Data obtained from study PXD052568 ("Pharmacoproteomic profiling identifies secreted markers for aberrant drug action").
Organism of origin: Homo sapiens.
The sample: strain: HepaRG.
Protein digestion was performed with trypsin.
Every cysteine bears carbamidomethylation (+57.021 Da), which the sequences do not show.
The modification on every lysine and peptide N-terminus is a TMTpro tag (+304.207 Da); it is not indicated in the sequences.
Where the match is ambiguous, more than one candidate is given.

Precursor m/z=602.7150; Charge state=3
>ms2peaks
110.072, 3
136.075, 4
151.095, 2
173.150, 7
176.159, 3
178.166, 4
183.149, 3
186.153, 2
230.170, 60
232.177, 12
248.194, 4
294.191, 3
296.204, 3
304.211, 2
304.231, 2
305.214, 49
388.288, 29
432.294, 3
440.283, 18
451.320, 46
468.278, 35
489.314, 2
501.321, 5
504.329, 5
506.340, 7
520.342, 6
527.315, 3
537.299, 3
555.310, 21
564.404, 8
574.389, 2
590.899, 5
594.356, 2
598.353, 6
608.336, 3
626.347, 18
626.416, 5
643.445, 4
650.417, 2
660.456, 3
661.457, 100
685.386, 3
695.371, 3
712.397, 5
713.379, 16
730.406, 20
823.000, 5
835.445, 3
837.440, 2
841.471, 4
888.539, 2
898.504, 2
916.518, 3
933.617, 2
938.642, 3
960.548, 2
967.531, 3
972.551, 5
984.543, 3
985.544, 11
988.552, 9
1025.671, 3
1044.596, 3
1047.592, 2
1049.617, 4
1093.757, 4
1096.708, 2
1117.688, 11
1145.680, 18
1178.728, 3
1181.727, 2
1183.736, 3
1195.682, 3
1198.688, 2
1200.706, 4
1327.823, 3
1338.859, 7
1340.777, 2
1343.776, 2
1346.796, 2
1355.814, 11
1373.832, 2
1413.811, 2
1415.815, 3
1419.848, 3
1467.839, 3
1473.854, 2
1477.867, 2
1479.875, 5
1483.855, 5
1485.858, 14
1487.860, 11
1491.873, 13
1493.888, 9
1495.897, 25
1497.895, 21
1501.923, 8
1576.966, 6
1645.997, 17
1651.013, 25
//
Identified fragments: 661.457 y3 | 305.214 cleaved tag | 451.320 y1 | 468.278 b1 | 555.310 b2 | 440.283 a1 | 1145.680 b5 | 626.347 b3 | 713.379 b4 | 1355.814 b7 | 1117.688 a5 | 564.404 y2 | 1338.859 y7 | 598.353 a3 | 590.899 y5^2+ | 626.416 y6^2+ | 1093.757 y4 | 136.075 imm(Y) | 643.445 y3-H2O | 608.336 b3-H2O | 685.386 a4 | 695.371 b4-H2O | 537.299 b2-H2O | 1327.823 a7 | 527.315 a2
Proposed peptide: YSASKPLK
Assignment confidence: confident, 99%
PTMs: only the fixed ones
Precursor error: -0.0 ppm
Intensity explained: 46%
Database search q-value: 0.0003
Protein match: Adenosylhomocysteinase (AHCY, P23526)
Residues: 39-46
Species: Homo sapiens